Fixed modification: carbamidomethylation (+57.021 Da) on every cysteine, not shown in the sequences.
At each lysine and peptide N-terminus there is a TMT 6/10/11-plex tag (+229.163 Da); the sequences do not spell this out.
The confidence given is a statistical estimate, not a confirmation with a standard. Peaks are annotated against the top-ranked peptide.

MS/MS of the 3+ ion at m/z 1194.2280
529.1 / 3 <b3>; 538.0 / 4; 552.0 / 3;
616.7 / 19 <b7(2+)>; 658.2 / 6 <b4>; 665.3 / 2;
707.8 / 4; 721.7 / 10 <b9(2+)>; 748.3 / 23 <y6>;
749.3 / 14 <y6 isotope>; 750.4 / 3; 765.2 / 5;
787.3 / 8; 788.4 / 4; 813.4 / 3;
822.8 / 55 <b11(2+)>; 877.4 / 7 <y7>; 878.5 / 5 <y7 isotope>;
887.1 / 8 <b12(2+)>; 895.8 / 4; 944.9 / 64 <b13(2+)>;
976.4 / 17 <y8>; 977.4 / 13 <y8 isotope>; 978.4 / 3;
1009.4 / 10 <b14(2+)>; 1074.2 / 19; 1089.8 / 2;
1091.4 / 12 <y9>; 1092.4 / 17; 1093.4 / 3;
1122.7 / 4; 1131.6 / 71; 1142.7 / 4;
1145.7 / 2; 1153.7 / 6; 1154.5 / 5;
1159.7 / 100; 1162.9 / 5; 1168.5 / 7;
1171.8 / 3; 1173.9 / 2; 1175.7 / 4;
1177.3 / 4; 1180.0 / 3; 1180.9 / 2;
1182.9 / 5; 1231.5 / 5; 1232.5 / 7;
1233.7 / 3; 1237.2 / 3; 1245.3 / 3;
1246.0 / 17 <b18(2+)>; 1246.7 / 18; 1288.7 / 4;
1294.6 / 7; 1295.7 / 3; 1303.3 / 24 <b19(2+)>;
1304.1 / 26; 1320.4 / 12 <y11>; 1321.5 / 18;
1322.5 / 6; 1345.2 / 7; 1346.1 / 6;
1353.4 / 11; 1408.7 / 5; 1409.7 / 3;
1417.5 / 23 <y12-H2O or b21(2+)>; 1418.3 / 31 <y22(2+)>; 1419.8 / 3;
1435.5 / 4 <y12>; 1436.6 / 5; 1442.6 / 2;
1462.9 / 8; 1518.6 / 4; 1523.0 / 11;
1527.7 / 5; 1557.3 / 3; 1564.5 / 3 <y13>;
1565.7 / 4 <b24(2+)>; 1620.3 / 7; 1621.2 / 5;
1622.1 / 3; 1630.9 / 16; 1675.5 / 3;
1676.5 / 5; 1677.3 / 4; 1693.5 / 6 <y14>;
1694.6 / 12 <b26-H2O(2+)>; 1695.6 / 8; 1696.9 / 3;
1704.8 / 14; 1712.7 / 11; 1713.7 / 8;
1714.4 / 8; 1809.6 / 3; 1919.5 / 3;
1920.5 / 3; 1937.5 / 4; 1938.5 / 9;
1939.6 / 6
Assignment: LGEESKEPLSDEDEEDNDDVEPISEFR
Probability: 99%
Competing matches: none found
Modified residues: only the fixed ones | Molecular formula: C145[13C]8H236N34[15N]2O62 | Calculated mass: 3579.6630 Da | Error: -0.2 ppm | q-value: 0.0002 | Protein match: Methylosome subunit pICln (Clns1a, Q923F1) | Position in protein: 91-117 | Species: Mus musculus | Stretches of unproven order: L1-E3, K6-E7, P8-L9, S10-D11, N17-D18, P22-S24, E25-R27

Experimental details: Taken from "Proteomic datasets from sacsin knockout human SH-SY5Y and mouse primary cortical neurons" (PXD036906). Species: Mus musculus. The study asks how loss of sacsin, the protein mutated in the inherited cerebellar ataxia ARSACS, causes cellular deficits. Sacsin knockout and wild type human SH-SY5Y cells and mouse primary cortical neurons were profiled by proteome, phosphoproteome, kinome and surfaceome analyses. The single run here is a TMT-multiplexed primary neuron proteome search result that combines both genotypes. Digestion protease: trypsin. The data were collected using CID fragmentation. Expect fragment mass errors of up to 0.5 m/z.